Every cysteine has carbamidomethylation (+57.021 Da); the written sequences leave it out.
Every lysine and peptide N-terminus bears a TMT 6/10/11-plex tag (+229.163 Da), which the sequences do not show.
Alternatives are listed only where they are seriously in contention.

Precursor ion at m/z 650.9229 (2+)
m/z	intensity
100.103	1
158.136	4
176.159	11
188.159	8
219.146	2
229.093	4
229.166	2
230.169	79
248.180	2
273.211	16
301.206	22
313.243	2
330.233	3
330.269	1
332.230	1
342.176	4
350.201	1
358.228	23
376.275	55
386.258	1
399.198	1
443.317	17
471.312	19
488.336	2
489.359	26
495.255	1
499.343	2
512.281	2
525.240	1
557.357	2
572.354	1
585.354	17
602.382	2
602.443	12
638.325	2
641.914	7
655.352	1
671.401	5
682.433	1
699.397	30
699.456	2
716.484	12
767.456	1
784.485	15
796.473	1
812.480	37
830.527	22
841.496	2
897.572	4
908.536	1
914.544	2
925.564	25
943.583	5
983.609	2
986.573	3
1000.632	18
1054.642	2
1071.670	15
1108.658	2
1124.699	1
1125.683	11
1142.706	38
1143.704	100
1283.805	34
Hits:
#1 AGINNLIK (confidence 99%)
PTMs: only the fixed ones; Molecular formula: C53[13C]8H107N13[15N]2O15; Calculated monoisotopic mass: 1299.8280 Da; Mass error: +2.5 ppm; Share of listed intensity explained: 64%; Bond coverage: 7 of 7; Protein: Class II aldolase/adducin N-terminal domain-containing protein (NEMVEDRAFT_v1g204900, A7S0I0); Species: Nematostella vectensis
Peak identities:
100.103	1	unassigned
158.136	4	unassigned
176.159	11	unassigned
188.159	8	unassigned
219.146	2	unassigned
229.093	4	internal-NN
229.166	2	unassigned
230.169	79	tag ion
248.180	2	unassigned
273.211	16	a1
301.206	22	b1
313.243	2	unassigned
330.233	3	a2
330.269	1	unassigned
332.230	1	unassigned
342.176	4	internal-INN
350.201	1	unassigned
358.228	23	b2
376.275	55	y1
386.258	1	unassigned
399.198	1	internal-GINN
443.317	17	a3
471.312	19	b3
488.336	2	unassigned
489.359	26	y2
495.255	1	unassigned
499.343	2	unassigned
512.281	2	unassigned
525.240	1	unassigned
557.357	2	a4
572.354	1	unassigned
585.354	17	b4
602.382	2	unassigned
602.443	12	y3
638.325	2	unassigned
641.914	7	precursor-H2O²⁺
655.352	1	unassigned
671.401	5	a5
682.433	1	unassigned
699.397	30	b5
699.456	2	y4-NH3
716.484	12	y4
767.456	1	unassigned
784.485	15	a6
796.473	1	unassigned
812.480	37	b6
830.527	22	y5
841.496	2	unassigned
897.572	4	a7
908.536	1	b7-NH3
914.544	2	unassigned
925.564	25	b7
943.583	5	unassigned
983.609	2	y7-NH3
986.573	3	unassigned
1000.632	18	y7
1054.642	2	unassigned
1071.670	15	unassigned
1108.658	2	unassigned
1124.699	1	unassigned
1125.683	11	unassigned
1142.706	38	unassigned
1143.704	100	unassigned
1283.805	34	unassigned

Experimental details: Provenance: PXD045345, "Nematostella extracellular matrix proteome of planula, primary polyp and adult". The sample analysed here came from Nematostella vectensis. Sample details: material: decellularized mesoglea (extracellular matrix). Proteolysis was carried out with trypsin. Instrument | Q Exactive.